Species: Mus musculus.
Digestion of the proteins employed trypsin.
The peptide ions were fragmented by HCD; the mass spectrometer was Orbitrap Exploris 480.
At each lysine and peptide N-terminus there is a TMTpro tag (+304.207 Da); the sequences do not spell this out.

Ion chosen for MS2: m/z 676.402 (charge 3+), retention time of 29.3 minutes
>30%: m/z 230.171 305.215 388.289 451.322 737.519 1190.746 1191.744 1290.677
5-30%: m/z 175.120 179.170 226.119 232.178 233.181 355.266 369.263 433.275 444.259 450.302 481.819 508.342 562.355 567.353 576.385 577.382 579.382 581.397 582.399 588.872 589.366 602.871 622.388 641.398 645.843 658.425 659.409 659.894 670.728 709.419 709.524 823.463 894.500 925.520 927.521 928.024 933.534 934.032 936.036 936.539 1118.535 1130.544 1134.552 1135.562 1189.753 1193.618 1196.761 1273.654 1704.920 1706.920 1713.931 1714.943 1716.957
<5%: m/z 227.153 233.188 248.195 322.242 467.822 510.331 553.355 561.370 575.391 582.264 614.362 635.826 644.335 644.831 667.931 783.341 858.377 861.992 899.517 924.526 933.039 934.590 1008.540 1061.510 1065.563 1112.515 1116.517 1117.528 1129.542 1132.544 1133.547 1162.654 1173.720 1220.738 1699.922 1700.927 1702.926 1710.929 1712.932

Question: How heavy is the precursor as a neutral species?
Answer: Result 2026.184 Da; calc: (m/z − 1.00728) × 3.

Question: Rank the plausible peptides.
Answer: KPGAGNANSNGK, probability 99%

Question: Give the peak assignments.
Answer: 226.119: internal-PGA, 305.215: whole tag, 369.263: b1²⁺, 451.322: y1, 481.819: b4²⁺, 508.342: y2, 510.331: b5²⁺, 567.353: b6²⁺, 602.871: b7²⁺, 622.388: y3, 645.843: y11²⁺, 659.894: b8²⁺, 670.728: prec-NH3³⁺, 709.419: y4, 709.524: a1, 737.519: b1, 823.463: y5, 894.500: y6, 1008.540: y7, 1065.563: y8, 1193.618: y10, 1273.654: y11-NH3, 1290.677: y11

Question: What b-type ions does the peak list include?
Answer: b1, b4, b5, b6, b7 and b8.